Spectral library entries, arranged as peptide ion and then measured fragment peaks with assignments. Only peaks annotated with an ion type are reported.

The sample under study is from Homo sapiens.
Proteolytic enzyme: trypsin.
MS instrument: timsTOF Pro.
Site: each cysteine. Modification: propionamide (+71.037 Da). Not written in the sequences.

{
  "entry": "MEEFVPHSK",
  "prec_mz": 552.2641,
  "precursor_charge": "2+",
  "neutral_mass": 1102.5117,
  "peaks": [[233.097,761,"a2"],[235.122,1367,"int. PH"],[261.094,1555,"b2"],[371.210,840,"y3"],[390.137,488,"b3"],[406.164,1198,"int. EEF"],[450.245,1437,"y4-H2O"],[468.259,10000,"y4"],[567.329,2222,"y5"],[714.392,2458,"y6"],[825.416,1404,"y7-H2O"],[826.432,518,"y7-NH3"],[843.443,3015,"y7"],[955.473,1130,"y8-NH3"],[972.480,2152,"y8"]]
}
Assignment confidence: secure

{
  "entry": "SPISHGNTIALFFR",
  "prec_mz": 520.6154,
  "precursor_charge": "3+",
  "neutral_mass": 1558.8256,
  "peaks": [[305.160,662,"y2-NH3"],[309.131,367,"int. HGN"],[322.190,489,"y2"],[347.168,387,"b7(2+)"],[397.692,951,"b8(2+)"],[469.257,1617,"y3"],[582.343,4097,"y4"],[623.333,377,"y11-NH3(2+)"],[631.838,479,"y11(2+)"],[653.379,10000,"y5"],[679.868,343,"y12-NH3(2+)"],[688.378,710,"y12(2+)"],[693.339,676,"b7"],[766.462,669,"y6"],[776.367,1458,"b8-H2O"],[794.380,4099,"b8"],[1038.562,686,"y9"]]
}
Assignment confidence: secure